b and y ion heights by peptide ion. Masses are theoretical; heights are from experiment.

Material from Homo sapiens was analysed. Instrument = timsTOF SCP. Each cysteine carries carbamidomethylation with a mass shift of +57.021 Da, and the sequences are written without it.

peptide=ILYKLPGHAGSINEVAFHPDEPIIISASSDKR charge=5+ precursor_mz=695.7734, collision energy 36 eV
'303.214','999' y2
'750.374','703' y7
'863.458','547' y8
'747.409','440' b14^2+
'375.691','428' y7^2+
'592.305','419' y5
'663.342','407' y6
'432.233','403' y8^2+
'296.656','366' y5^2+
'796.943','325' b15^2+
'764.404','304' y14^2+
'518.334','300' b4
'682.888','288' b13^2+
'505.273','267' y4
'227.175','259' b2
'497.298','259' b9^2+
'569.324','230' b11^2+
'418.241','226' y3
'976.542','201' y9
'905.996','197' b17^2+
'631.418','193' b5
'253.140','156' y4^2+
'922.551','111' b8

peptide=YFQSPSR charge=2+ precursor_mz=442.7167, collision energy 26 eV
'574.294','999' y5
'721.363','741' y6
'446.236','603' y4
'311.139','584' b2
'439.198','509' b3
'359.204','408' y3
'526.230','327' b4

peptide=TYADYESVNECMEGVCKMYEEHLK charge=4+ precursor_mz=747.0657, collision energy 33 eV
'830.320','999' b7
'907.391','804' y14^2+
'1121.984','792' y18^2+
'265.118','743' b2
'336.155','719' b3
'971.912','695' y15^2+
'818.404','524' y6
'397.256','463' y3
'761.855','317' y12^2+
'475.226','292' y7^2+
'451.182','134' b4
'743.288','110' b6

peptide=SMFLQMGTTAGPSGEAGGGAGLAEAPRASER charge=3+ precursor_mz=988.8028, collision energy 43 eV
'699.858','999' y15^2+
'366.148','873' b3
'458.236','844' y8^2+
'479.232','815' b4
'493.754','805' y9^2+
'984.480','669' y22^2+
'735.376','630' y16^2+
'1035.004','621' y23^2+
'393.714','562' y7^2+
'1068.485','514' b10
'795.353','485' b7
'997.448','466' b9
'1114.039','456' y25^2+
'1179.559','417' y26^2+
'948.962','407' y21^2+
'738.331','378' b6
'828.408','349' y18^2+
'1085.528','310' y24^2+
'786.422','291' y7
'219.080','242' b2
'871.924','213' y19^2+
'391.194','194' y3
'607.291','175' b5

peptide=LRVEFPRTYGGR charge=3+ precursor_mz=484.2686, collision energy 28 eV
'498.303','999' b4
'477.251','510' y8^2+
'500.290','479' b8^2+
'541.773','469' y9^2+
'449.767','464' b7^2+
'591.307','367' y10^2+
'270.192','331' b2
'289.162','301' y3
'403.717','301' y7^2+
'638.844','280' b11^2+
'369.261','260' b3
'709.374','235' y6
'645.372','178' b5
'553.273','173' y5
'452.225','158' y4

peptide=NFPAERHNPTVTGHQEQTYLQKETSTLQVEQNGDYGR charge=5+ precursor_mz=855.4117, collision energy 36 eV
'809.354','999' y7
'852.411','956' b7
'483.731','845' b8^2+
'681.295','623' y6
'966.454','538' b8
'395.204','487' y3
'519.236','487' y9^2+
'341.151','410' y6^2+
'567.252','410' y5
'262.119','401' b2
'510.231','376' y4
'1033.511','333' y18^2+
'938.396','290' y8
'715.352','256' b6
'1161.057','230' b20^2+
'1037.465','222' y9
'1165.567','188' y20^2+
'583.265','154' y10^2+

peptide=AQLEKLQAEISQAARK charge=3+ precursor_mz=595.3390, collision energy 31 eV
'445.288','999' y4
'573.347','648' y5
'660.379','622' y6
'792.957','588' y14^2+
'406.237','572' b7^2+
'773.463','491' y7
'303.214','444' y2
'570.325','368' b5
'506.277','360' b9^2+
'683.409','330' b6
'551.304','300' y10^2+
'902.505','296' y8
'451.756','284' y8^2+
'330.693','279' y6^2+
'200.103','258' b2
'374.251','258' y3
'671.894','258' y12^2+
'487.275','254' y9^2+
'387.235','233' y7^2+
'342.208','229' b6^2+
'313.187','220' b3
'442.230','220' b4
'441.756','216' b8^2+
'811.467','212' b7
'973.543','182' y9
'670.364','131' b12^2+
'606.335','127' b11^2+
'1214.685','114' y11
'736.415','110' y13^2+
'882.504','97' b8
'1011.547','51' b9
'607.846','38' y11^2+

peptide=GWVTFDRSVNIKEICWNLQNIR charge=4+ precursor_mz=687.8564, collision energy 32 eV
'643.389','999' y5
'244.108','985' b2
'530.305','480' y4
'343.176','415' b3
'402.246','367' y3
'472.259','277' y7^2+
'823.438','217' b14^2+
'737.385','212' y11^2+
'444.224','203' b4
'673.338','203' y10^2+
'757.432','200' y6
'552.274','189' y8^2+
'766.896','172' b13^2+
'288.203','166' y2
'850.949','138' y13^2+
'638.328','135' b11^2+
'943.511','121' y7
'1103.542','121' y8
'702.375','56' b12^2+
'1162.564','25' b10
'1216.625','25' y9

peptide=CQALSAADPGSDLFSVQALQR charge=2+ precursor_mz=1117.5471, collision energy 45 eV
'289.096','999' b2
'360.134','720' b3
'560.250','663' b5
'473.218','643' b4
'416.262','586' y3
'487.299','442' y4
'817.351','403' b8
'948.526','375' y8
'702.324','307' b7
'631.287','269' b6
'615.357','230' y5
'1173.484','202' b12
'303.178','106' y2

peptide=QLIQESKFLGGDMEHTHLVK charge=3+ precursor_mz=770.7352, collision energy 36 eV
'806.419','999' y14^2+
'496.324','916' y4
'612.296','905' y11^2+
'601.332','864' b11^2+
'742.372','791' y13^2+
'612.335','739' b5
'1035.028','677' y18^2+
'699.367','614' b6
'863.473','603' y7
'246.181','552' y2
'914.457','552' y16^2+
'355.234','531' b3
'1109.541','395' y9
'544.311','354' b9^2+
'857.417','333' b15^2+
'974.531','270' b8
'555.274','198' y9^2+
'597.372','187' y5
'734.431','94' y6

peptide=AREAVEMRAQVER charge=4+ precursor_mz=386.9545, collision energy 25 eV
'445.237','999' y7^2+
'509.759','729' y8^2+
'428.225','573' b4
'602.326','508' y5
'357.188','483' b3
'527.294','467' b5
'228.146','352' b2
'472.243','352' b8^2+
'531.289','270' y4
'559.293','164' y9^2+

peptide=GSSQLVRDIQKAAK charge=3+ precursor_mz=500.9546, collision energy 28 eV
'289.187','999' y3
'514.814','745' y9^2+
'571.356','729' y10^2+
'465.280','672' y8^2+
'773.452','491' y7
'545.341','459' y5
'273.174','450' y5^2+
'929.553','442' y8
'678.902','434' y12^2+
'635.385','426' y11^2+
'417.282','377' y4
'722.418','352' y13^2+